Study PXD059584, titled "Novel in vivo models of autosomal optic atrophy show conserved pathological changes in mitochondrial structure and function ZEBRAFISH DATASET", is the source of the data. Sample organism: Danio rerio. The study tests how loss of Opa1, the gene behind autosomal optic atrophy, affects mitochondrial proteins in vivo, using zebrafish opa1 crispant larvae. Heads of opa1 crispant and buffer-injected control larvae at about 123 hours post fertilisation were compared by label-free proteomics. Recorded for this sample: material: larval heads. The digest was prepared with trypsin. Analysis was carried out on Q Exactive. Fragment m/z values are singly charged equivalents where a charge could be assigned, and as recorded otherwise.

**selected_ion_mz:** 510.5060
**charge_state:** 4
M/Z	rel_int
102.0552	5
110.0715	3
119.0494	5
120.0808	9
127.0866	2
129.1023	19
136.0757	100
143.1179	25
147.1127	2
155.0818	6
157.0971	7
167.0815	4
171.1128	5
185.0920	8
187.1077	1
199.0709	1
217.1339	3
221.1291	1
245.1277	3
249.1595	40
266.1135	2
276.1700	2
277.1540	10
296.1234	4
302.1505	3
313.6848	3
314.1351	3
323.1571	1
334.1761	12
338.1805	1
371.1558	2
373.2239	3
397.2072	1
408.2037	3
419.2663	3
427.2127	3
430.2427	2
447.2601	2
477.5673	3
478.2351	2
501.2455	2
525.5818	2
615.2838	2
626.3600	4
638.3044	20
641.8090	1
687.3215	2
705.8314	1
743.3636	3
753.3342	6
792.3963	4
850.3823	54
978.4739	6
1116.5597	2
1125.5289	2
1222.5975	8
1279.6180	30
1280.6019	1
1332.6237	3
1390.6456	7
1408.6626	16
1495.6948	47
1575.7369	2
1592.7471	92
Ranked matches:
#1 YLGLPSEGPFKPDHYRY [99%]
Mods: none
Formula: C97H135N23O26
Calculated mass: 2037.9949 Da
Precursor mass error: +0.0 ppm
Intensity explained: 89%
Backbone bonds with an ion: 13 of 16
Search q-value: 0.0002
Precursor neutral mass: 2037.995 Da
Residues whose order the peaks leave open: Y1-L2, P9-F10, R16-Y17
Explained peaks: imm Y = 136.0757, y13 = 1592.7471, y6 = 850.3823, y12 = 1495.6948, a2 = 249.1595, y10 = 1279.6180, int(LG-CO) = 143.1179, y4 = 638.3044, y11 = 1408.6626, b3 = 334.1761, b2 = 277.1540, imm F = 120.0808, y9 = 1222.5975, int(PS) = 185.0920, y11-H2O = 1390.6456, int(PS-CO) = 157.0971, y5 = 753.3342, y7 = 978.4739, int(GP) = 155.0818, imm E = 102.0552, int(LG) = 171.1128, int(PSE-H2O) = 296.1234, int(PS-H2O) = 167.0815, a4 = 419.2663, y10^3 = 427.2127, int(PF-CO) = 217.1339, int(PF) = 245.1277, int(PSE) = 314.1351, imm H = 110.0715, int(PFK) = 373.2239, int(GPF) = 302.1505, y9^3 = 408.2037, y3 = 501.2455, int(PSEG) = 371.1558, int(GP-CO) = 127.0866, int(GPFK) = 430.2427, int(FK) = 276.1700, b4 = 447.2601, y2 = 338.1805